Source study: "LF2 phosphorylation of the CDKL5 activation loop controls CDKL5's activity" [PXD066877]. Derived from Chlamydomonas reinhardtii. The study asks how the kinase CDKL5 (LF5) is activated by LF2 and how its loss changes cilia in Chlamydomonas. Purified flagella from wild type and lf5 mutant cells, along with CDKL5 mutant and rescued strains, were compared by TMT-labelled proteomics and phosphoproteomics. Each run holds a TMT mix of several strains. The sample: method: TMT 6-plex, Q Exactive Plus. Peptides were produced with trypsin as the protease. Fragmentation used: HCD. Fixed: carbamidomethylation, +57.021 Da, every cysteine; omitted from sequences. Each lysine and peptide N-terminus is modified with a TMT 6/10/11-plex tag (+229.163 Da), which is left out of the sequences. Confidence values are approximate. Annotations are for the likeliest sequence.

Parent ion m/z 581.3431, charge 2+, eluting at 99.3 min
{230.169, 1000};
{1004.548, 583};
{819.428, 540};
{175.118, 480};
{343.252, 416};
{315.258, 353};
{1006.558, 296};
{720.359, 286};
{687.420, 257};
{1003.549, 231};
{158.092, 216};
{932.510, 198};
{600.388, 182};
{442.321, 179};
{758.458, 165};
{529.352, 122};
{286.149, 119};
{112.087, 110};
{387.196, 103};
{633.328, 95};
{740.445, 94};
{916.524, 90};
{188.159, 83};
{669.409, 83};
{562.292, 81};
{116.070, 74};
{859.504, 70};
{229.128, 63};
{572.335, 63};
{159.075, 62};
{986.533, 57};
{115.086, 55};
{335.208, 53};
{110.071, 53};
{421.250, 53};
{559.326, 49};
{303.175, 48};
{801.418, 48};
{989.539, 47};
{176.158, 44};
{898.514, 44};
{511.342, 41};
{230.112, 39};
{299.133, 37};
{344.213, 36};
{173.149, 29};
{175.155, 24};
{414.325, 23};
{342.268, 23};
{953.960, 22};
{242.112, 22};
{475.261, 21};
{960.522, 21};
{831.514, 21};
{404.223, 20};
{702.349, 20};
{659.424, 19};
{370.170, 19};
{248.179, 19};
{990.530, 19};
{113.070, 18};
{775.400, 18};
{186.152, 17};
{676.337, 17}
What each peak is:
m/z 175.118: y1 +R
m/z 303.175: y3 +GA
m/z 404.223: y4 +T
m/z 475.261: y5 +A
m/z 562.292: y6 +S
m/z 633.328: y7 +A
m/z 720.359: y8 +S
m/z 819.428: y9 +V
m/z 343.252: b1 +I
m/z 442.321: b2 +V
m/z 529.352: b3 +S
m/z 600.388: b4 +A
m/z 687.420: b5 +S
m/z 758.458: b6 +A
m/z 859.504: b7 +T
m/z 916.524: b8 +G
m/z 158.092: y1-NH3
m/z 229.128: y2-NH3
m/z 286.149: y3-NH3
m/z 387.196: y4-NH3
m/z 702.349: y8-H2O
m/z 801.418: y9-H2O
m/z 511.342: b3-H2O
m/z 669.409: b5-H2O
m/z 740.445: b6-H2O
m/z 898.514: b8-H2O
m/z 315.258: a1
m/z 414.325: a2
m/z 659.424: a5
m/z 831.514: a7
m/z 572.335: prec-H2O++
m/z 159.075: SA internal
m/z 230.112: ASA internal
m/z 112.087: imm. R-NH3
m/z 230.169: tag ion
Candidate: IVSASATGAR (confidence 99%)
Chemical formula: C46[13C]4H89N14[15N]O16; Error: +0.0 ppm; Bond coverage: 9 of 9